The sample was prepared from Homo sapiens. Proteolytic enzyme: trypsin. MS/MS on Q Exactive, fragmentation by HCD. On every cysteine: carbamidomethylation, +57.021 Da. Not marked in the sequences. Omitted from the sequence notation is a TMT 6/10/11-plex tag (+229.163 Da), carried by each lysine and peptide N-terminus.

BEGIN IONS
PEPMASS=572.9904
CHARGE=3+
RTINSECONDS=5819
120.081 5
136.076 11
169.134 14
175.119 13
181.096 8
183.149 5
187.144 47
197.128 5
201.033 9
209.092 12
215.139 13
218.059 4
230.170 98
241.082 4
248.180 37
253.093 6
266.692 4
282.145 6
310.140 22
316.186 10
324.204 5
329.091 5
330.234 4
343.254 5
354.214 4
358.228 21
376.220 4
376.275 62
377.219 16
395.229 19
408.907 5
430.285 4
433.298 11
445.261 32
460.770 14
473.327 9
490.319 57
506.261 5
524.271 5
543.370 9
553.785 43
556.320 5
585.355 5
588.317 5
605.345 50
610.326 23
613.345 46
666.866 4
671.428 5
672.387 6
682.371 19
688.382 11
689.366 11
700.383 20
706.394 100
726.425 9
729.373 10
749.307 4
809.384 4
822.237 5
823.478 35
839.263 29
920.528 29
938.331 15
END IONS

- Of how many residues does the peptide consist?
  It has 16 residues.

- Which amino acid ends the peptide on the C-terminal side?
  R, that is, arginine.

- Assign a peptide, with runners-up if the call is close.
  - QSPASPPPLGGGAPVR: 0.99

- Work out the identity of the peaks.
  m/z 175.119: y1
m/z 556.320: y6
m/z 726.425: y8
m/z 823.478: y9
m/z 920.528: y10
m/z 460.770: y10²⁺
m/z 358.228: b1
m/z 445.261: b2
m/z 613.345: b4
m/z 700.383: b5
m/z 354.214: y3-NH3
m/z 682.371: b5-H2O
m/z 330.234: a1
m/z 585.355: a4
m/z 672.387: a5
m/z 282.145: int SPP
m/z 230.170: cleaved tag

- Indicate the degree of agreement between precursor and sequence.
  The m/z calculates to 572.9913, so the error is -1.6 ppm.

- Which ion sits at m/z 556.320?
  Peak at m/z 556.320, assigned y6: the last 6 residues (GGAPVR), charge 1+.

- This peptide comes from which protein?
  Protein scribble homolog (SCRIB, Q14160), residues 1444 to 1459.